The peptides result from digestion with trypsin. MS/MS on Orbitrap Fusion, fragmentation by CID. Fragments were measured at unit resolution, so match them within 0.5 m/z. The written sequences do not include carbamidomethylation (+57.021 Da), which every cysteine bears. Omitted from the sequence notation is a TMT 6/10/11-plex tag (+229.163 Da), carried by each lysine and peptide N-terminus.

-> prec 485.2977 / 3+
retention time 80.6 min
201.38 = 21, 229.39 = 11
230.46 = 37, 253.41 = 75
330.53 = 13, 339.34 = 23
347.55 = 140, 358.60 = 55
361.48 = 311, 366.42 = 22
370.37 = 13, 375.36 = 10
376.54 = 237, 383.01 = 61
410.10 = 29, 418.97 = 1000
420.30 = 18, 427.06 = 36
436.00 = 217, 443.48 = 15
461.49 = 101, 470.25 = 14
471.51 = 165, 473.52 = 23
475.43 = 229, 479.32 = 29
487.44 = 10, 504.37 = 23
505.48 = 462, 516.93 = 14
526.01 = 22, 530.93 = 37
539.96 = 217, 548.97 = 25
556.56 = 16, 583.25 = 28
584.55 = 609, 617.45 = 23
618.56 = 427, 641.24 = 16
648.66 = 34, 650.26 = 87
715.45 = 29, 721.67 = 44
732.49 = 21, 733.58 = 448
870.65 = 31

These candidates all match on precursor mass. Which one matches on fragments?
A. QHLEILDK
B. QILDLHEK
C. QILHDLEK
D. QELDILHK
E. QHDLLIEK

It's C: QILHDLEK.

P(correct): 99%
Fragment assignments: 376.54: y(1); 505.48: y(2); 253.41: y(2)^2; 618.56: y(3); 733.58: y(4); 870.65: y(5); 436.00: y(5)^2; 548.97: y(7)^2; 471.51: b(2); 584.55: b(3); 721.67: b(4); 361.48: b(4)^2; 418.97: b(5)^2; 475.43: b(6)^2; 530.93: b(7)-H2O^2; 539.96: b(7)^2 or y(7)-H2O^2